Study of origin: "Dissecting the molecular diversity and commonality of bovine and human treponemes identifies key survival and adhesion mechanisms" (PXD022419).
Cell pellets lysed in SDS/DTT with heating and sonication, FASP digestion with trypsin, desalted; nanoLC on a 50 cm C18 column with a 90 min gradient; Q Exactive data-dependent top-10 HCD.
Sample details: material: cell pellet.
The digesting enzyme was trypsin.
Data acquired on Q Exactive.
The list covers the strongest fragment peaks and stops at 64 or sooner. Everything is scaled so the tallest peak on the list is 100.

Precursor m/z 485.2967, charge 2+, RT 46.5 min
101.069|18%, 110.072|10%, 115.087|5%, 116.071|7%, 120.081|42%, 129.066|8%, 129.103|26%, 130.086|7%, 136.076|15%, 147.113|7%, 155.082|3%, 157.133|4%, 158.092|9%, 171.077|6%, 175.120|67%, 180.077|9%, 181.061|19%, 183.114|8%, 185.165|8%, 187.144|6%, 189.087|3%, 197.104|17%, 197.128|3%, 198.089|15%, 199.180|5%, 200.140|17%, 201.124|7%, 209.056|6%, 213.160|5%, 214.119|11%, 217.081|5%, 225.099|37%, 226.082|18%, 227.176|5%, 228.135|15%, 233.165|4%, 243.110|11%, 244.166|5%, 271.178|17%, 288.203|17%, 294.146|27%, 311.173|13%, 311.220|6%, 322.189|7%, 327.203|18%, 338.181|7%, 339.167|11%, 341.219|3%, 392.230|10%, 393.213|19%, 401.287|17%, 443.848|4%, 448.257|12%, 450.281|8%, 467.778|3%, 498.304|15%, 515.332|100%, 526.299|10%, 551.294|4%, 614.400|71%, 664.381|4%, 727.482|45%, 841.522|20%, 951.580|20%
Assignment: QNLVNLIR
Probability: 99%
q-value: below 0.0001 | Protein: AAA+ ATPase domain-containing protein (HMPREF9195_01065, A0AA87TGP7) | Observed mass: 968.579 Da
Peak labels:
101.069|18% (a1), 110.072|10% (unassigned), 115.087|5% (unassigned), 116.071|7% (unassigned), 120.081|42% (unassigned), 129.066|8% (unassigned), 129.103|26% (unassigned), 130.086|7% (unassigned), 136.076|15% (unassigned), 147.113|7% (unassigned), 155.082|3% (unassigned), 157.133|4% (unassigned), 158.092|9% (y1-NH3), 171.077|6% (unassigned), 175.120|67% (y1), 180.077|9% (unassigned), 181.061|19% (unassigned), 183.114|8% (unassigned), 185.165|8% (int. LV-CO), 187.144|6% (unassigned), 189.087|3% (unassigned), 197.104|17% (unassigned), 197.128|3% (unassigned), 198.089|15% (unassigned), 199.180|5% (int. LI-CO), 200.140|17% (int. NL-CO), 201.124|7% (unassigned), 209.056|6% (unassigned), 213.160|5% (int. LV), 214.119|11% (int. VN), 217.081|5% (unassigned), 225.099|37% (b2-H2O), 226.082|18% (b2-NH3), 227.176|5% (int. LI), 228.135|15% (int. NL), 233.165|4% (unassigned), 243.110|11% (b2), 244.166|5% (unassigned), 271.178|17% (y2-NH3), 288.203|17% (y2), 294.146|27% (unassigned), 311.173|13% (unassigned), 311.220|6% (unassigned), 322.189|7% (unassigned), 327.203|18% (int. NLV), 338.181|7% (b3-H2O), 339.167|11% (b3-NH3), 341.219|3% (int. NLI), 392.230|10% (unassigned), 393.213|19% (unassigned), 401.287|17% (y3), 443.848|4% (unassigned), 448.257|12% (unassigned), 450.281|8% (unassigned), 467.778|3% (unassigned), 498.304|15% (y4-NH3), 515.332|100% (y4), 526.299|10% (unassigned), 551.294|4% (b5-H2O), 614.400|71% (y5), 664.381|4% (b6-H2O), 727.482|45% (y6), 841.522|20% (y7), 951.580|20% (unassigned)